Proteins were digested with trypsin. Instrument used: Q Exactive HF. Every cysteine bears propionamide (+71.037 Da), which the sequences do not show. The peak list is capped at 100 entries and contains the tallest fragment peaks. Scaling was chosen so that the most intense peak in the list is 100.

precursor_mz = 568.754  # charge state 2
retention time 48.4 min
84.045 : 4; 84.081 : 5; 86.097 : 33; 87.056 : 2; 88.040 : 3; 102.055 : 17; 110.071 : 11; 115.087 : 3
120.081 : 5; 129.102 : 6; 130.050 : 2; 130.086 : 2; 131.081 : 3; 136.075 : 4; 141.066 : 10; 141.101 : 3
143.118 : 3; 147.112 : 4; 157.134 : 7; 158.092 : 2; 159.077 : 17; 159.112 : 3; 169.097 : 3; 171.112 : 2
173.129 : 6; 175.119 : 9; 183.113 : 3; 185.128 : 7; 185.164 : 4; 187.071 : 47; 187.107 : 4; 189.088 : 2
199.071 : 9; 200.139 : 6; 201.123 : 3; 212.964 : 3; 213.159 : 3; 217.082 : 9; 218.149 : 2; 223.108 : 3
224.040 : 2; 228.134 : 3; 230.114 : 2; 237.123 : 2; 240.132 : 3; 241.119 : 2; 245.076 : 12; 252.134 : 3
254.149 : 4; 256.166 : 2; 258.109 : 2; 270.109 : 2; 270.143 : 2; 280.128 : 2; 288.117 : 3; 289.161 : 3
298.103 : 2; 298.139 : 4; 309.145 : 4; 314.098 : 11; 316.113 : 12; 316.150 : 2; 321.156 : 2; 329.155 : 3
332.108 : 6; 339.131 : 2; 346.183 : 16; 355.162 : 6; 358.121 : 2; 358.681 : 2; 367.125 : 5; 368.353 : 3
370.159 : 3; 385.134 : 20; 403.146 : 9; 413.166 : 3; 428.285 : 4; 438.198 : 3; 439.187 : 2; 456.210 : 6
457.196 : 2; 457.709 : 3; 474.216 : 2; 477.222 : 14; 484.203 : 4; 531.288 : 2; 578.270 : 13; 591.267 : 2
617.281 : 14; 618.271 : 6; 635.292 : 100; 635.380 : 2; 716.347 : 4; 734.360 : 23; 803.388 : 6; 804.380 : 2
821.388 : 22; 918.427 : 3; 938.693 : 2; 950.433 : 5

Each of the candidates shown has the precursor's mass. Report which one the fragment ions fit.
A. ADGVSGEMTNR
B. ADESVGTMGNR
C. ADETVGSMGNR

Option B: ADESVGTMGNR. Compare the matched b and y ions: 4 for A, 12 for B and 8 for C.

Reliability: firm
Assignments: 84.045: Imm-E-H2O, 87.056: Imm-N, 88.040: Imm-D, 102.055: Imm-E, 158.092: y_1-NH3, 159.077: a_2, 159.112: internal-SV-CO, 169.097: internal-SV-H2O, 175.119: y_1, 187.071: b_2, 187.107: internal-SV, 189.088: internal-ES-CO, 199.071: internal-ES-H2O, 217.082: internal-ES, 245.076: internal-DE, 288.117: a_3, 289.161: y_2, 298.103: b_3-H2O, 298.139: internal-ESV-H2O, 309.145: y_6-H2O 2+, 314.098: internal-DES-H2O, 316.113: b_3, 316.150: internal-ESV, 329.155: y_3-NH3, 332.108: internal-DES, 346.183: y_3, 358.681: y_7-H2O 2+, 385.134: b_4-H2O, 403.146: b_4, 477.222: y_4, 484.203: b_5-H2O, 578.270: y_5, 617.281: y_6-H2O, 618.271: y_6-NH3, 635.292: y_6, 716.347: y_7-H2O, 734.360: y_7, 803.388: y_8-H2O, 821.388: y_8, 950.433: y_9